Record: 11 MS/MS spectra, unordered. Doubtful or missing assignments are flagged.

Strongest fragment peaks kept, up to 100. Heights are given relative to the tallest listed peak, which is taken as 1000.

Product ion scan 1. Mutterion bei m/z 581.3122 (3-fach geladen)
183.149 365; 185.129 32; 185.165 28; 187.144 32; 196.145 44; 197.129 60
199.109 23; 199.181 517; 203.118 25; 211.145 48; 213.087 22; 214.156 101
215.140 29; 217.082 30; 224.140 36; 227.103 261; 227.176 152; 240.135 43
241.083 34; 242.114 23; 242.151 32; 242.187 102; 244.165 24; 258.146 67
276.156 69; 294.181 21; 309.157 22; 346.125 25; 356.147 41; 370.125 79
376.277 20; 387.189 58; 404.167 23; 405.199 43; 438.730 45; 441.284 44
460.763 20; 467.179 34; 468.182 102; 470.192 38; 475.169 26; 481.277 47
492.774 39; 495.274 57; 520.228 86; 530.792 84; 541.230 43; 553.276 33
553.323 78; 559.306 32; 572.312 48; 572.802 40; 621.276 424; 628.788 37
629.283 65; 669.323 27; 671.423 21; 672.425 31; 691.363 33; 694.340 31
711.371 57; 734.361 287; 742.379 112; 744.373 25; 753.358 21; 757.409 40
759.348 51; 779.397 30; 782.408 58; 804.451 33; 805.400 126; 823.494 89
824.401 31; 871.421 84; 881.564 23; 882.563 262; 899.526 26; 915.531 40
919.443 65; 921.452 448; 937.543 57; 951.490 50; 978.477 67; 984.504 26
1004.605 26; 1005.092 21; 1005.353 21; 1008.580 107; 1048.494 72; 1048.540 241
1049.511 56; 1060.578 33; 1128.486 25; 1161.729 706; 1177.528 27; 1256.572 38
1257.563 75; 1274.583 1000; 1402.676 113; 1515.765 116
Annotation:
m/z 276.156: y2
m/z 405.199: y3
m/z 520.228: y4
m/z 621.276: y5
m/z 734.361: y6
m/z 805.400: y7
m/z 919.443: y8
m/z 1048.494: y9
m/z 1177.528: y10
m/z 1274.583: y11
m/z 1402.676: y12
m/z 1515.765: y13
m/z 227.176: b2
m/z 823.494: b7
m/z 937.543: b8
m/z 1008.580: b9
m/z 258.146: y2-H2O
m/z 387.189: y3-H2O
m/z 1256.572: y11-H2O
m/z 1257.563: y11-NH3
m/z 628.788: y11-H2O++
m/z 629.283: y11-NH3++
m/z 460.763: b8-NH3++
m/z 199.181: a2
m/z 185.129: int AL
m/z 187.144: int LT-CO
m/z 197.129: int LT-H2O
m/z 199.109: int PE-CO
m/z 215.140: int LT
m/z 217.082: int TD
m/z 227.103: int PE
m/z 242.187: int LK
m/z 346.125: int TDE
m/z 356.147: int PEE
m/z 470.192: int PEEN
m/z 475.169: int TDEE
m/z 541.230: int PEENA
Best hit: LILKPEENALTDEEK (prob. 99%)
Explained intensity: 50%
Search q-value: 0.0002
Protein: Probable alpha-1,6-mannosyltransferase MNN11 (MNN11, P46985)
Residues: 115-129
Order taken from the database: E14-K15

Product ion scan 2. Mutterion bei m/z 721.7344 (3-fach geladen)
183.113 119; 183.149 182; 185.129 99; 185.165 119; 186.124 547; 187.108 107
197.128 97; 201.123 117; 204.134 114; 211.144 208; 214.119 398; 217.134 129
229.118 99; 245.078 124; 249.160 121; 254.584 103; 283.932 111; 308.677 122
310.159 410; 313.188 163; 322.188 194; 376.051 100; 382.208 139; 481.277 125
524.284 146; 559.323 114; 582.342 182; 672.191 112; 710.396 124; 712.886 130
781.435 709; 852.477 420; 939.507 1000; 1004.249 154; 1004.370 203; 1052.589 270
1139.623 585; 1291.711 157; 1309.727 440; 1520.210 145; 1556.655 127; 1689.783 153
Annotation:
m/z 322.188: y2
m/z 582.342: y4
m/z 710.396: y5
m/z 781.435: y6
m/z 852.477: y7
m/z 939.507: y8
m/z 1052.589: y9
m/z 1139.623: y10
m/z 1309.727: y12
m/z 214.119: b2
m/z 313.188: b3
m/z 1291.711: y12-H2O
m/z 382.208: b4-H2O
m/z 481.277: b5-H2O
m/z 186.124: a2
m/z 183.113: int LS-H2O
m/z 187.108: int VS
m/z 201.123: int LS
Best hit: NVVSVQQVGLSLSAAQFLFR (prob. 99%)
Explained intensity: 63%
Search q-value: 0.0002
Protein: Trehalose synthase complex regulatory subunit TSL1 (TSL1, P38427)
Residues: 969-988
Order taken from the database: N1-V2, S4-V8, G9-L10, F17-L18, F19-R20

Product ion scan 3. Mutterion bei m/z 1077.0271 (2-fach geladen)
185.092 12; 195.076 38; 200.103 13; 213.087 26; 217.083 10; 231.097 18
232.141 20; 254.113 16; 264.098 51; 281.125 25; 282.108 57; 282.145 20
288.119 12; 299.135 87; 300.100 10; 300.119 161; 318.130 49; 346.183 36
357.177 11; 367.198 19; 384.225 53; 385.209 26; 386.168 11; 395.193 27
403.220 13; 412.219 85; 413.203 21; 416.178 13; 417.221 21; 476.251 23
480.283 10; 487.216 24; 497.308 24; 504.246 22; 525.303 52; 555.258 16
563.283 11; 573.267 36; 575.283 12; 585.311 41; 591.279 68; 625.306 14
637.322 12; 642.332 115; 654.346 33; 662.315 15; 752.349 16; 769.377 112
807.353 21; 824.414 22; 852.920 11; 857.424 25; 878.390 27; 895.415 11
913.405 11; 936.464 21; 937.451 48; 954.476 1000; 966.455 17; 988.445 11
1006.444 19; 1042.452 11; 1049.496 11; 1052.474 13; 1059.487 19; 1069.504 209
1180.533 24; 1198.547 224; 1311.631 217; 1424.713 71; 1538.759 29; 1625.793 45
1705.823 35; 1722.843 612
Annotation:
m/z 232.141: y2
m/z 346.183: y3
m/z 417.221: y4
m/z 585.311: y6
m/z 642.332: y7
m/z 857.424: y9
m/z 954.476: y10
m/z 1069.504: y11
m/z 1198.547: y12
m/z 1311.631: y13
m/z 1424.713: y14
m/z 1538.759: y15
m/z 1625.793: y16
m/z 1722.843: y17
m/z 231.097: b2
m/z 318.130: b3
m/z 625.306: y7-NH3
m/z 936.464: y10-H2O
m/z 937.451: y10-NH3
m/z 1052.474: y11-NH3
m/z 1180.533: y12-H2O
m/z 1705.823: y17-NH3
m/z 852.920: y17-H2O++
m/z 213.087: b2-H2O
m/z 300.119: b3-H2O
m/z 413.203: b4-H2O
m/z 824.414: b8-H2O
m/z 185.092: int PS
m/z 281.125: int PSN-H2O
m/z 299.135: int PSN
m/z 385.209: int SIPS
m/z 412.219: int IPSN
m/z 525.303: int PSNLL
m/z 654.346: int PSNLLE
Best hit: ETSIPSNLLEDPSQGPAANGR (prob. 99%)
Explained intensity: 79%
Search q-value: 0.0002
Protein: ATP-dependent RNA helicase DBP10 (DBP10, Q12389)
Residues: 892-912
Order taken from the database: E1-T2, S13-Q14, P16-A17, G20-R21

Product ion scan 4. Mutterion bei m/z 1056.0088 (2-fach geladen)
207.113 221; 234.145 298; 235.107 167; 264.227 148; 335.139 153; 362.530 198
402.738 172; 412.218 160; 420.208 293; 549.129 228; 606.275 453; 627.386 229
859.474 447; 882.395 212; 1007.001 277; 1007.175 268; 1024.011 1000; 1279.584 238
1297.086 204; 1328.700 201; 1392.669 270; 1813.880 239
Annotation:
m/z 234.145: y2
m/z 420.208: y4
m/z 606.275: y6
m/z 1279.584: b10
m/z 1392.669: b11
m/z 1813.880: b16-CH4SO
m/z 1024.011: parent-CH4SO++
Best hit: [Acetyl]-M[Oxidation]NAPDRFELFLLGEGESK (prob. 90%)
Explained intensity: 46%
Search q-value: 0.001
Protein: DNA-directed RNA polymerase II subunit RPB11 (RPB11, P38902)
Residues: 1-18
Order taken from the database: M1-F10, G13-E14, G15-E16, S17-K18

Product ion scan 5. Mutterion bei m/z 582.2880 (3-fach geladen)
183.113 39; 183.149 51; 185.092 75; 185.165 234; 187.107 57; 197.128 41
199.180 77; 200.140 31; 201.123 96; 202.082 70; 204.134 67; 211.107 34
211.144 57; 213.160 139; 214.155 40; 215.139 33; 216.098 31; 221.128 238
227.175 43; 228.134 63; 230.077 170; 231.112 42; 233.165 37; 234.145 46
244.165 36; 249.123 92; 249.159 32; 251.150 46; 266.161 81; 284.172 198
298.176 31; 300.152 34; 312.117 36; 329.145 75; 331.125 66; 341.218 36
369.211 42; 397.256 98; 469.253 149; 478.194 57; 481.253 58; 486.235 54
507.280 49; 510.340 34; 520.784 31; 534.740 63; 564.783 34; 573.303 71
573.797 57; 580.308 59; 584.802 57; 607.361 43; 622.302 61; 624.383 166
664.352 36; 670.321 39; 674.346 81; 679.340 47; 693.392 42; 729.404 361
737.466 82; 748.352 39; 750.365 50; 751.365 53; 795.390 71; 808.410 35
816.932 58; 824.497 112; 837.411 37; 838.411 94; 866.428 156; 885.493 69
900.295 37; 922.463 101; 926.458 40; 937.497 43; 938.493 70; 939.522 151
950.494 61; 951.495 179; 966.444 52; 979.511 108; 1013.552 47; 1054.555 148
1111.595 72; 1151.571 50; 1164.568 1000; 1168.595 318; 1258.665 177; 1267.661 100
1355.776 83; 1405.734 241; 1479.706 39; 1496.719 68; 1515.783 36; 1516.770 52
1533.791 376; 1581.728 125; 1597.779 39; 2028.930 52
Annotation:
m/z 284.172: y2
m/z 397.256: y3
m/z 510.340: y4
m/z 624.383: y5
m/z 737.466: y6
m/z 824.497: y7
m/z 939.522: y8
m/z 1054.555: y9
m/z 1168.595: y10
m/z 584.802: y10++
m/z 1267.661: y11
m/z 1597.779: y14
m/z 249.123: b2
m/z 478.194: b4
m/z 266.161: y2-H2O
m/z 607.361: y5-NH3
m/z 1151.571: y10-NH3
m/z 1479.706: y13-NH3
m/z 231.112: b2-H2O
m/z 1581.728: b14-NH3
m/z 221.128: a2
m/z 329.145: int NDV
m/z 331.125: int TND
m/z 341.218: int LNI
Best hit: FTNDVNDDSLNIIHK (prob. 99%)
Explained intensity: 27%
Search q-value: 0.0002
Protein: Type 2A phosphatase activator TIP41 (TIP41, Q12199)
Residues: 188-202
Order taken from the database: N3-D4, H14-K15

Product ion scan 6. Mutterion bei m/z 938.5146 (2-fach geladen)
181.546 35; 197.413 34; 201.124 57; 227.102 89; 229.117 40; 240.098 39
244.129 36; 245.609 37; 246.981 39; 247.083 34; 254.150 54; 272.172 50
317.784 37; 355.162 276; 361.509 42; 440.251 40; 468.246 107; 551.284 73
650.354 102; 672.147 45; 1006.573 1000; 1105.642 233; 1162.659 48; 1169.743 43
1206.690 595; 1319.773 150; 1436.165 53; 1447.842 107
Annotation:
m/z 272.172: y2
m/z 1006.573: y8
m/z 1105.642: y9
m/z 1206.690: y10
m/z 1319.773: y11
m/z 1447.842: y12
m/z 201.124: int TV
m/z 227.102: int PE
m/z 355.162: int PEQ
m/z 468.246: int PEQI
Best hit: TTPEQITVPTYIFIPR (prob. 90%)
Explained intensity: 76%
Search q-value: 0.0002
Protein: Ergosteryl-beta-glucosidase (EGH1, P40566)
Residues: 684-699
Order taken from the database: T1-E4, P9-I14, P15-R16

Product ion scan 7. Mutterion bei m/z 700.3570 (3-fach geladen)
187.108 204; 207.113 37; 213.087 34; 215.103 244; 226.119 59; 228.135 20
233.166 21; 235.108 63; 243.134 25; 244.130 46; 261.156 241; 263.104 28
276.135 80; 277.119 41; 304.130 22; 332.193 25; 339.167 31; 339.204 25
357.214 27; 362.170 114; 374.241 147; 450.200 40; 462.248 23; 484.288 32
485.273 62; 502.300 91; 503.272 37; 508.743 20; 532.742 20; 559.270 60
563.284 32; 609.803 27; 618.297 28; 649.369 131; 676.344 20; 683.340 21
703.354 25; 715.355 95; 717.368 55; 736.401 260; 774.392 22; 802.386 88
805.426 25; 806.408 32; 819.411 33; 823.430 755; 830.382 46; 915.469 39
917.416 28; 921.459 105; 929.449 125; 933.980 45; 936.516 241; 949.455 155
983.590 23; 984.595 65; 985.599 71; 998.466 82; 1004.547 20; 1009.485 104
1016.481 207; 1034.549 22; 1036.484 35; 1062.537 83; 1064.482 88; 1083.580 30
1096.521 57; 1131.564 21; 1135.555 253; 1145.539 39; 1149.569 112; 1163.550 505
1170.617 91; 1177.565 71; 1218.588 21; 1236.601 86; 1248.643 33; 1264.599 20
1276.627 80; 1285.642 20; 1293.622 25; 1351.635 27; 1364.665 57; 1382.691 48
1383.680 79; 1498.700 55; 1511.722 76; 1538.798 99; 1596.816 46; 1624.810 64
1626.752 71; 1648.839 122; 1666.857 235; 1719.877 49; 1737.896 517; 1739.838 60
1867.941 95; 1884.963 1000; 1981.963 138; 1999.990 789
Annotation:
m/z 261.156: y2
m/z 374.241: y3
m/z 502.300: y4
m/z 649.369: y5
m/z 736.401: y6
m/z 823.430: y7
m/z 936.516: y8
m/z 1083.580: y9
m/z 1170.617: y10
m/z 1285.642: y11
m/z 1382.691: y12
m/z 1538.798: y13
m/z 1666.857: y14
m/z 1737.896: y15
m/z 1884.963: y16
m/z 1999.990: y17
m/z 215.103: b2
m/z 362.170: b3
m/z 717.368: b6
m/z 929.449: b8
m/z 1016.481: b9
m/z 508.743: b9++
m/z 1163.550: b10
m/z 1276.627: b11
m/z 244.130: y2-NH3
m/z 357.214: y3-NH3
m/z 484.288: y4-H2O
m/z 485.273: y4-NH3
m/z 805.426: y7-H2O
m/z 806.408: y7-NH3
m/z 683.340: y12-NH3++
m/z 1648.839: y14-H2O
m/z 1719.877: y15-H2O
m/z 1867.941: y16-NH3
m/z 933.980: y16-H2O++
m/z 1981.963: y17-H2O
m/z 998.466: b9-H2O
m/z 1145.539: b10-H2O
m/z 187.108: a2
m/z 1135.555: a10
m/z 1248.643: a11
m/z 207.113: int SF-CO
m/z 213.087: int PD
m/z 228.135: int LN
m/z 235.108: int SF
m/z 263.104: int DF
m/z 276.135: int FQ
m/z 450.200: int SSFQ
m/z 503.272: int FAQR
Best hit: VDFAQRPDSFLSSFQLNK (prob. 99%)
Explained intensity: 75%
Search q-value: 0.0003
Protein: Intermembrane lipid transfer protein VPS13 (VPS13, Q07878)
Residues: 545-562
Order taken from the database: N17-K18

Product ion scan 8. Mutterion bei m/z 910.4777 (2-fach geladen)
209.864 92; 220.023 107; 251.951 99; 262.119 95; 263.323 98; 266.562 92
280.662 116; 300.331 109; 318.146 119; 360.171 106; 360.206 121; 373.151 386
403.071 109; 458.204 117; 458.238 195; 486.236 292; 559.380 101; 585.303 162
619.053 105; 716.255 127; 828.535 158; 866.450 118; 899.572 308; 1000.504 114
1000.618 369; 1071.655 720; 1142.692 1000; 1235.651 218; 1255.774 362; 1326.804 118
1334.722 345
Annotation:
m/z 1235.651: y10
m/z 1334.722: y11
m/z 373.151: b3
m/z 486.236: b4
m/z 585.303: b5
m/z 458.238: a4
Best hit: [Gln->pyro-Glu]-QFNIVDEIVNIYELK (prob. 60%)

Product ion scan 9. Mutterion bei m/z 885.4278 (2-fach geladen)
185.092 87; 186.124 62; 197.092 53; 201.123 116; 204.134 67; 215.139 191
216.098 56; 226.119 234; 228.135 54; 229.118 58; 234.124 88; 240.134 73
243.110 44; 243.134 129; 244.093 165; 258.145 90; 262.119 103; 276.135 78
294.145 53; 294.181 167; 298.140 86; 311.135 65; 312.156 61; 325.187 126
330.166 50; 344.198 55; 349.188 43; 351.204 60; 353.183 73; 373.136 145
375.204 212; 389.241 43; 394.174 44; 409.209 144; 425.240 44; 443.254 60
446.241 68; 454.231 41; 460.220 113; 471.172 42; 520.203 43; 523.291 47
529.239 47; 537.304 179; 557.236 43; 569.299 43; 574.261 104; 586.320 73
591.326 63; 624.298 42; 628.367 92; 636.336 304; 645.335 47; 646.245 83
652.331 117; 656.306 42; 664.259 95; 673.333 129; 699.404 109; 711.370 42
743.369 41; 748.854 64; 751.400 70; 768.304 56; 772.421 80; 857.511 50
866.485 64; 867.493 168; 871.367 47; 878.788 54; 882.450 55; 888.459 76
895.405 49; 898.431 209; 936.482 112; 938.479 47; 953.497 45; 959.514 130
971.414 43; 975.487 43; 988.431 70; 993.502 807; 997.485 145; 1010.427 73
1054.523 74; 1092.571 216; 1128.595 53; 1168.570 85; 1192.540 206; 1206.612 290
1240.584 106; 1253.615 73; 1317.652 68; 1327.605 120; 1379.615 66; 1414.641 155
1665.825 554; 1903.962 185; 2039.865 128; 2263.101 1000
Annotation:
m/z 204.134: y2
m/z 351.204: y3
m/z 569.299: y5
m/z 882.450: y8
m/z 997.485: y9
m/z 1240.584: y11
m/z 1327.605: y12
m/z 1414.641: y13
m/z 243.134: b2
m/z 443.254: b4
m/z 186.124: y2-H2O
m/z 425.240: b4-H2O
m/z 215.139: a2
Best hit: EIISSGWDAQNAFFGK (prob. 90%)
Explained intensity: 11%
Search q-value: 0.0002
Protein: ATP-dependent RNA helicase DBP10 (DBP10, Q12389)
Residues: 651-666
Order taken from the database: E1-I2, G6-W7, A9-N11, A12-F13, G15-K16

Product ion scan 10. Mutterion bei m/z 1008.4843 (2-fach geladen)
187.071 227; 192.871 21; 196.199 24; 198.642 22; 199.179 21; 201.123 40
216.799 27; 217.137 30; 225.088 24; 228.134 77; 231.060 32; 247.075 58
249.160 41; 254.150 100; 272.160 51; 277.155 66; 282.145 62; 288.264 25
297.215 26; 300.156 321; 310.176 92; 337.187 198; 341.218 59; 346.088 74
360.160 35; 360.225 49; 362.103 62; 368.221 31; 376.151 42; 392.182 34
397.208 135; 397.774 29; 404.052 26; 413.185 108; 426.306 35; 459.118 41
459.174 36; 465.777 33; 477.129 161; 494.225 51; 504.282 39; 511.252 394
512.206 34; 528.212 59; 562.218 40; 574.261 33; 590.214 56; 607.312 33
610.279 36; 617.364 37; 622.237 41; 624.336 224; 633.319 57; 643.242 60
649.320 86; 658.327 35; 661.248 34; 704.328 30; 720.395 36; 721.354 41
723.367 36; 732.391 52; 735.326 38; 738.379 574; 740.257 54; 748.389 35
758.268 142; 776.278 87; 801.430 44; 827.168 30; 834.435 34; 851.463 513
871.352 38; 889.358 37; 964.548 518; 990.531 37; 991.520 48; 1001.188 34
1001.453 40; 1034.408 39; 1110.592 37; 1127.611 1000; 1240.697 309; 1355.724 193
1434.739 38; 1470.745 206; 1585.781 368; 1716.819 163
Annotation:
m/z 310.176: y2
m/z 397.208: y3
m/z 511.252: y4
m/z 624.336: y5
m/z 738.379: y6
m/z 851.463: y7
m/z 964.548: y8
m/z 1127.611: y9
m/z 1240.697: y10
m/z 1355.724: y11
m/z 1470.745: y12
m/z 1585.781: y13
m/z 1716.819: y14
m/z 187.071: b2
m/z 300.156: b3
m/z 661.248: b6
m/z 776.278: b7
m/z 889.358: b8
m/z 494.225: y4-NH3
m/z 607.312: y5-NH3
m/z 721.354: y6-NH3
m/z 834.435: y7-NH3
m/z 1110.592: y9-NH3
m/z 282.145: b3-H2O
m/z 413.185: b4-H2O
m/z 528.212: b5-H2O
m/z 643.242: b6-H2O
m/z 758.268: b7-H2O
m/z 871.352: b8-H2O
m/z 1034.408: b9-H2O
m/z 272.160: a3
m/z 228.134: int LN
m/z 231.060: int DD
m/z 247.075: int MD
m/z 249.160: int IY-CO
m/z 277.155: int IY
m/z 341.218: int LLN
m/z 346.088: int DDD
m/z 360.160: int LMD
m/z 362.103: int MDD
m/z 392.182: int DIY
m/z 459.174: int DDDI
m/z 477.129: int MDDD
m/z 504.282: int YLLN
Best hit: EGLMDDDIYLLNINSYK (prob. 99%)
Explained intensity: 79%
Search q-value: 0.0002
Protein: Kelch repeat-containing protein 1 (KEL1, P38853)
Residues: 207-223
Order taken from the database: E1-G2, Y16-K17

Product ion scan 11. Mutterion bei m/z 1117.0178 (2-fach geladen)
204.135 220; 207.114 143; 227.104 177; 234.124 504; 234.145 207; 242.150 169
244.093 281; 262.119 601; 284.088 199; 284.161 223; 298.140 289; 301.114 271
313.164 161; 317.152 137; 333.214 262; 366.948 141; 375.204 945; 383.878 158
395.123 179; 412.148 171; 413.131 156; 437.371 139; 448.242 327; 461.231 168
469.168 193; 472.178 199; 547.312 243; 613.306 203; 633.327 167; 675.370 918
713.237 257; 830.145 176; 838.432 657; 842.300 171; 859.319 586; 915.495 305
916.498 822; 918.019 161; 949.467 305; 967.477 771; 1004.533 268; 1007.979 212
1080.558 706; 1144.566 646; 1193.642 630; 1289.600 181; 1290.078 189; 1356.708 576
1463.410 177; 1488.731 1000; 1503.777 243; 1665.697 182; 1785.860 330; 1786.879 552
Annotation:
m/z 234.145: y2
m/z 333.214: y3
m/z 448.242: y4
m/z 547.312: y5
m/z 675.370: y7
m/z 838.432: y8
m/z 967.477: y9
m/z 1080.558: y10
m/z 1193.642: y11
m/z 1356.708: y12
m/z 1503.777: y13
m/z 949.467: y9-H2O
m/z 1785.860: y16-H2O
m/z 284.088: b3-H2O
m/z 412.148: b4-H2O
m/z 413.131: b4-NH3
m/z 469.168: b5-H2O
m/z 713.237: b7-NH3
m/z 859.319: b8-H2O
m/z 234.124: int NF-CO
m/z 244.093: int DQ
m/z 262.119: int NF
m/z 301.114: int GDQ
Best hit: EGDQGENFYLIEYGAVDVSK (prob. 99%)
Explained intensity: 51%
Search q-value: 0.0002
Protein: cAMP-dependent protein kinase regulatory subunit (BCY1, P07278)
Residues: 332-351
Order taken from the database: E1-N7, G14-A15, S19-K20

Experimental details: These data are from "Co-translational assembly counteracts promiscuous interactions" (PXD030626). Species sampled: Saccharomyces cerevisiae. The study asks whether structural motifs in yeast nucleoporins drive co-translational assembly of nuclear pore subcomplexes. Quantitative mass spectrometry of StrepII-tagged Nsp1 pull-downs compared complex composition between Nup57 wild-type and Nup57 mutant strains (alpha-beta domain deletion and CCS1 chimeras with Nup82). The digestion used trypsin. Instrument of acquisition: Orbitrap Fusion Lumos. Note that fragments of known charge are reported as if singly charged.